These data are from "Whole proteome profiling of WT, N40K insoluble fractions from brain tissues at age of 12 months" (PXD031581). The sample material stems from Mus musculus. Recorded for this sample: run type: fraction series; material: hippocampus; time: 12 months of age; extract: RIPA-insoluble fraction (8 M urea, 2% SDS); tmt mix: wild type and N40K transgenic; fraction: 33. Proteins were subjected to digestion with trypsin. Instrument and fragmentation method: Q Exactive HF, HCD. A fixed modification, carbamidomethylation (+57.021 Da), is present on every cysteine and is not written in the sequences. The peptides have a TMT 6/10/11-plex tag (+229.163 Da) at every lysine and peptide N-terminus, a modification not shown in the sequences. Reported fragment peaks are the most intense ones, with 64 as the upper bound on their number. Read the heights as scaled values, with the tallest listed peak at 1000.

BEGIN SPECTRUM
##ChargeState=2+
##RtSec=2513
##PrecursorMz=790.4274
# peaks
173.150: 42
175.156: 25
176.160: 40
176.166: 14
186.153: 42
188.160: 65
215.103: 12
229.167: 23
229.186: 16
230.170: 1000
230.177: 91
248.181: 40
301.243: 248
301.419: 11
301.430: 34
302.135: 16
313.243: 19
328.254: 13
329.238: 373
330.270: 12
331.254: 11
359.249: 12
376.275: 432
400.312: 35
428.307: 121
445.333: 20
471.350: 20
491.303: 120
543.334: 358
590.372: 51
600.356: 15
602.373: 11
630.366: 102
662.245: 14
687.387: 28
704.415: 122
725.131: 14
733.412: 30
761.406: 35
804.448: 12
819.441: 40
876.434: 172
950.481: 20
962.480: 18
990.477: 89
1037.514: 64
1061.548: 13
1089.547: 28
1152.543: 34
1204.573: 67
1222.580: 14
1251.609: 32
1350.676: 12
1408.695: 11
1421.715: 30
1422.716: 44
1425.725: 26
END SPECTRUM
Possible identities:
  VVDSMDNVDK (near certain)
PTMs: only the fixed ones
Error: +4.6 ppm
Matched intensity: 83%
Cleavages seen: 9 of 9
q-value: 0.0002
Protein: Large ribosomal subunit protein uL29m (Mrpl47, Q8K2Y7)
Species: Mus musculus
Annotation: 376.275 y1; 491.303 y2; 590.372 y3; 704.415 y4; 819.441 y5; 950.481 y6; 1037.514 y7; 1152.543 y8; 1251.609 y9; 329.238 b1; 428.307 b2; 543.334 b3; 630.366 b4; 761.406 b5; 876.434 b6; 990.477 b7; 1089.547 b8; 1204.573 b9; 359.249 y1-NH3; 687.387 y4-NH3; 301.243 a1; 400.312 a2; 602.373 a4; 733.412 a5; 962.480 a7; 1061.548 a8; 215.103 int VD; 302.135 int VDS; 230.170 whole tag